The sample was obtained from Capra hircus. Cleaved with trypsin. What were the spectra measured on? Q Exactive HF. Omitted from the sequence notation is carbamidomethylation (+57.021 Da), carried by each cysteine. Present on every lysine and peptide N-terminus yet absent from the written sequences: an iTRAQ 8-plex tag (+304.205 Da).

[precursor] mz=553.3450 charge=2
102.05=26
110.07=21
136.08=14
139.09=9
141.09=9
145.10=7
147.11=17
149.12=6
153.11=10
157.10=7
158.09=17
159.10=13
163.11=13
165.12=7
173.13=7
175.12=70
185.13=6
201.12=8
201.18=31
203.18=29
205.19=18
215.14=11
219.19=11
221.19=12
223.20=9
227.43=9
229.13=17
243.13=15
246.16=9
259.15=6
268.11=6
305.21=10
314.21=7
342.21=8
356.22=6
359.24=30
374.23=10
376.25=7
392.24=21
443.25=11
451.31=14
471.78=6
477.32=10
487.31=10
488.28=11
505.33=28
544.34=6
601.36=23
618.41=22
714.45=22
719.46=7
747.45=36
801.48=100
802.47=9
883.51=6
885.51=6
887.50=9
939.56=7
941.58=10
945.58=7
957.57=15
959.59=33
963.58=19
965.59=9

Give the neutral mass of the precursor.
From (m/z − 1.00728) × 2 we get 1104.675 Da.

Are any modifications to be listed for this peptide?
Nope.

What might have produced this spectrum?
SLLELAR
Posterior probability: 99%

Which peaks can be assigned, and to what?
102.05: imm. E | 158.09: y1-NH3 | 175.12: y1 | 229.13: y2-NH3 | 246.16: y2 | 342.21: y3-NH3 | 356.22: LLE internal | 359.24: y3 | 392.24: b1 | 487.31: b2-H2O | 488.28: y4 | 505.33: b2 | 544.34: prec-H2O++ | 601.36: y5 | 618.41: b3 | 714.45: y6 | 747.45: b4